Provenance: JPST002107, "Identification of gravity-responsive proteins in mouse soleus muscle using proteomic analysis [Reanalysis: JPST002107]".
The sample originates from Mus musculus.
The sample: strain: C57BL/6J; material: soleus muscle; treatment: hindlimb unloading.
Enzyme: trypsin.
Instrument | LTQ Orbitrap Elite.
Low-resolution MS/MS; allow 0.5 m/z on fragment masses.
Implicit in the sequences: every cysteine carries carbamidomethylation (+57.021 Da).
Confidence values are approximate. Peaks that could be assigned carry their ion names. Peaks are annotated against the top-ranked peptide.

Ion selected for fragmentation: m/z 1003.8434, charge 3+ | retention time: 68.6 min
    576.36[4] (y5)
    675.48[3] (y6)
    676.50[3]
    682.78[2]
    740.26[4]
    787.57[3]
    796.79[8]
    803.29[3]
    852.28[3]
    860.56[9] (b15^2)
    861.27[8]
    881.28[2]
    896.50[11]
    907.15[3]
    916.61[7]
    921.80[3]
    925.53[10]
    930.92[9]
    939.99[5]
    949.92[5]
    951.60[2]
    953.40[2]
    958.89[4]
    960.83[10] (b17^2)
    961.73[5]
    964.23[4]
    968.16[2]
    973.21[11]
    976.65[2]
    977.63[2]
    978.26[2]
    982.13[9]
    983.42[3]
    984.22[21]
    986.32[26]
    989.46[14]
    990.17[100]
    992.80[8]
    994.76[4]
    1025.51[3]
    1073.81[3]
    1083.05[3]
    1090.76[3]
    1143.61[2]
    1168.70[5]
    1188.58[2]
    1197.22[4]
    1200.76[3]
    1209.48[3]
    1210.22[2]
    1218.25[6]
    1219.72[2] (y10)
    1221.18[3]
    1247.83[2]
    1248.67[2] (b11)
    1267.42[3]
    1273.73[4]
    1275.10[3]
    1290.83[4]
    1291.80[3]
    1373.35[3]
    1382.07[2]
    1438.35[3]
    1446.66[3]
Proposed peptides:
1. KALQEAHQQTLDDLQAEEDK(+43.01)VNTLTK [35%]
Measured neutral mass: 3008.508 Da